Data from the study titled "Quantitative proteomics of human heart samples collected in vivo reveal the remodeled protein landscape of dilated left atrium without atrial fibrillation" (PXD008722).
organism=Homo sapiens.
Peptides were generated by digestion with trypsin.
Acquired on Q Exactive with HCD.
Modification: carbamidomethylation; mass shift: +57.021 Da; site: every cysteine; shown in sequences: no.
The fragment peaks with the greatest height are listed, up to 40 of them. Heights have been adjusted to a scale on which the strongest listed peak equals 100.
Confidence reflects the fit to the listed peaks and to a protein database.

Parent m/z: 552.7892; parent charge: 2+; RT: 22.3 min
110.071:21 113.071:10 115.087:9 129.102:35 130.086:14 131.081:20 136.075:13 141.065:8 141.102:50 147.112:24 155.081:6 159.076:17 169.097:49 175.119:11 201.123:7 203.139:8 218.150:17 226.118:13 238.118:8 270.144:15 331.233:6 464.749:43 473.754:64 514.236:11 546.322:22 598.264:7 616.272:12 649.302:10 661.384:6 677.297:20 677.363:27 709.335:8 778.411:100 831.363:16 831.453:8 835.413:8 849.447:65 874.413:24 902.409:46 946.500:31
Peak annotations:
  778.411 y7
  849.447 y8
  473.754 y9²⁺
  141.102 internal-PA-CO
  169.097 internal-PA
  464.749 y9-H2O²⁺
  129.102 y1-H2O
  946.500 y9
  677.363 y6
  147.112 y1
  546.322 y5
  131.081 a2
  218.150 y2
  159.076 b2
  270.144 internal-TPA
  130.086 y1-NH3
  616.272 internal-PATMSQ
  238.118 b3-H2O
  141.065 b2-H2O
  201.123 y2-NH3
  331.233 y3
Best hit: GTPATMSQIAK [high]
Calculated monoisotopic mass: 1103.5645 Da
Intensity explained: 71%
Bonds covered: 8 of 10
Protein match: Cytochrome c1, heme protein, mitochondrial (CYC1, P08574)
Protein's organism: Homo sapiens
Specificity: one end was not made by the enzyme